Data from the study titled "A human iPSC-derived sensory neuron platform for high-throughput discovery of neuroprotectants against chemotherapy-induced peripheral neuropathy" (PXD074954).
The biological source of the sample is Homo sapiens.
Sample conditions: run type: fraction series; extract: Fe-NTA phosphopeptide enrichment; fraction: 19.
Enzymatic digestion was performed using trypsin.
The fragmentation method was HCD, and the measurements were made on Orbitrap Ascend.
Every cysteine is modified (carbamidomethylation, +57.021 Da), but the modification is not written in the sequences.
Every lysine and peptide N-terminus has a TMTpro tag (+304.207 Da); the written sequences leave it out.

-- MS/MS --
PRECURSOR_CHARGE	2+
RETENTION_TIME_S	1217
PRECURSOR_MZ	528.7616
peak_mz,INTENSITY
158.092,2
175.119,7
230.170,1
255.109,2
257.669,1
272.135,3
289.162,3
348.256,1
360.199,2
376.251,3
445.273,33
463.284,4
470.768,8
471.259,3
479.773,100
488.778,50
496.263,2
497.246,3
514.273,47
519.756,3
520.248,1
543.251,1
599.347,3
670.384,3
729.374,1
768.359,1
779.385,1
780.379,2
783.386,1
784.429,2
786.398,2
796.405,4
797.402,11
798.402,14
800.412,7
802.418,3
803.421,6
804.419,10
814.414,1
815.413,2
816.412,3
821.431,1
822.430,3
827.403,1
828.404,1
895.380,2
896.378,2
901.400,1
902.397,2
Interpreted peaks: 175.119 (y1) | 289.162 (y2) | 360.199 (y3) | 514.273 (y5) | 376.251 (b1) | 543.251 (b2) | 768.359 (b5) | 158.092 (y1-17) | 272.135 (y2-17) | 497.246 (y5-17) | 445.273 (b2-98) | 599.347 (b4-98) | 670.384 (b5-98) | 784.429 (b6-98) | 348.256 (a1) | 479.773 (precursor-98(2+)) | 519.756 (precursor-18(2+)) | 520.248 (precursor-17(2+))
Likeliest peptide: AS[Phospho]PGANR
Certainty: very high, 99%
Modified residues: phosphorylation on S2 | Chemical formula: C34[13C]7H71N12[15N]2O16P | Calculated monoisotopic mass: 1055.5086 Da | Precursor mass error: +0.1 ppm | Protein match: DnaJ homolog subfamily C member 30, mitochondrial (DNAJC30, Q96LL9) | Protein's organism: Homo sapiens | Neutral mass: 1055.509 Da | Residues the ladder does not order: P3-G4